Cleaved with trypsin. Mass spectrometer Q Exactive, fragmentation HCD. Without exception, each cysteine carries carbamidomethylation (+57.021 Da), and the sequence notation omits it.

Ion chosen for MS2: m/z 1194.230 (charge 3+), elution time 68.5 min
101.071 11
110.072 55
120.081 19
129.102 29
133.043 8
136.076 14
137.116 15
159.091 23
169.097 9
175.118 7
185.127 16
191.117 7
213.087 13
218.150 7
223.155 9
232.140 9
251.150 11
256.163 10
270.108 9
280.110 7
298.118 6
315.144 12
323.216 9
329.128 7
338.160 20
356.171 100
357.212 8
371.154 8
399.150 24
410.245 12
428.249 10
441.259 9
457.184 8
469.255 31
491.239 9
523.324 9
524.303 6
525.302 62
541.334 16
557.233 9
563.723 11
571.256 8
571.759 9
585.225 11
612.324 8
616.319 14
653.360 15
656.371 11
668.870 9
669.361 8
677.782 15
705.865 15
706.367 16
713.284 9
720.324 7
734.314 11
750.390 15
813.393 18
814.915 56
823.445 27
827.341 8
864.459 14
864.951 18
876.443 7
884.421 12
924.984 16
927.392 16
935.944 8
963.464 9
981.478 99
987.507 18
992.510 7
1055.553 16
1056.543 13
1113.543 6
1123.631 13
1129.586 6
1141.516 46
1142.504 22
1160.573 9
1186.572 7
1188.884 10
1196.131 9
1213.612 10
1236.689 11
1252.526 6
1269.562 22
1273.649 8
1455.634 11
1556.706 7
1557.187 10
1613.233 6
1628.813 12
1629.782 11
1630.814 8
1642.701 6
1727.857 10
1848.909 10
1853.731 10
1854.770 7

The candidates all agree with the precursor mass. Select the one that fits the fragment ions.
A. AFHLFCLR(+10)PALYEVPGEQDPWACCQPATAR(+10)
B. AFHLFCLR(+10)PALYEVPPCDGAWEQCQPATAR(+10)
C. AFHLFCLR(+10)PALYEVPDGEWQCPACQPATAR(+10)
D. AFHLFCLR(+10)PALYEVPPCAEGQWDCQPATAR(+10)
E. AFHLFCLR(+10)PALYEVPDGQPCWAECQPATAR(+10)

Choice C (AFHLFCLR(+10)PALYEVPDGEWQCPACQPATAR(+10)). Matched b and y ions per candidate: 20 for A, 20 for B, 27 for C, 20 for D and 20 for E.

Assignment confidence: near certain, 99%
Fragment assignments: 356.171 b3 | 981.478 y9 | 525.302 y5 | 814.915 b13++ | 110.072 imm H | 1141.516 y10 | 469.255 b4 | 399.150 PDGE internal | 159.091 imm W | 1269.562 y11 | 338.160 b3-H2O | 120.081 imm F | 813.393 y7 | 185.127 y1 | 1055.553 b8 | 927.392 y16++ | 750.390 b12++ | 653.360 y6 | 864.459 b14++ | 616.319 b5 | 136.076 imm Y | 213.087 PD internal | 1628.813 b13 | 410.245 y4-H2O | 884.421 y8 | 315.144 WQ internal | 1455.634 y12 | 251.150 HL internal | 585.225 PDGEW internal | 101.071 imm Q | 428.249 y4 | 256.163 y2 | 713.284 PDGEWQ internal | 223.155 HL-CO internal | 963.464 y9-H2O | 270.108 PDG internal | 441.259 a4 | 491.239 y9++ | 571.759 y10++ M+1 | 668.870 b11++ | 169.097 PA internal | 571.256 y10++ | 357.212 y3 | 612.324 b10++ | 133.043 imm C(cam) | 457.184 QCPA internal | 191.117 a2 | 1556.706 y26++ | 329.128 CPA internal | 1252.526 y11-NH3 | 1613.233 y27++